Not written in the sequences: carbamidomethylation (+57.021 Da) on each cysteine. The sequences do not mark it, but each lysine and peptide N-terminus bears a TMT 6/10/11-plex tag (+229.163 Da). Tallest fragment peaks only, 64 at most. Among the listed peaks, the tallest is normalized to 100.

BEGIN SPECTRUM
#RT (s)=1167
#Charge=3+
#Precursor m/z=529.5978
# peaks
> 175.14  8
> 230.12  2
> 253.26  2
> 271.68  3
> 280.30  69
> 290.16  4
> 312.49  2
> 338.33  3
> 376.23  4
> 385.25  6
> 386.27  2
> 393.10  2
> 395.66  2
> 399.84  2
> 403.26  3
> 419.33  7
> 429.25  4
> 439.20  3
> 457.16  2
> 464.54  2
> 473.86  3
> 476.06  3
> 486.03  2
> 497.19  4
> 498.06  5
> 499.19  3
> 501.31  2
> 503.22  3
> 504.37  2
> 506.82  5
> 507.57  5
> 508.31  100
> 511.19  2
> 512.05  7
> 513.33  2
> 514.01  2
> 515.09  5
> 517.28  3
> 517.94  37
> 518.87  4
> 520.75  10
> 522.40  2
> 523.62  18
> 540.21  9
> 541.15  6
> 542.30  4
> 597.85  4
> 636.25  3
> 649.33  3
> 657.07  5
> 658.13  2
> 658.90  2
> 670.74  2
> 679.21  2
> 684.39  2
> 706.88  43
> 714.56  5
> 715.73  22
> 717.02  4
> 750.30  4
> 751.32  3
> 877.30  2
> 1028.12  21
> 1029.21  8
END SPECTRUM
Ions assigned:
b2: 508.31
y4++ or y6+++: 280.30
b9++: 706.88
p-H2O+++: 523.62
y8++: 540.21
y1: 175.14
y6++: 419.33
y3-NH3: 429.25
b4: 750.30
y9++: 597.85
y2: 290.16
b8++: 649.33
b3: 636.25
Match: YDQNYDIRDR [0.99]
Modified residues: only the fixed ones
Error: +1.8 ppm
Bond coverage: 6 of 9
Measured neutral mass: 1585.772 Da

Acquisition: Biological source: Homo sapiens. The sample: run type: fraction series; material: hiPSC-derived pancreatic endocrine cells and adult pancreatic islets (mixed in TMT pool); extract: basic pH reversed-phase peptide fraction. Proteins were cut into peptides with trypsin. Acquisition details: instrument Orbitrap Fusion, fragmentation CID. Fragments were measured at unit resolution, so match them within 0.5 m/z.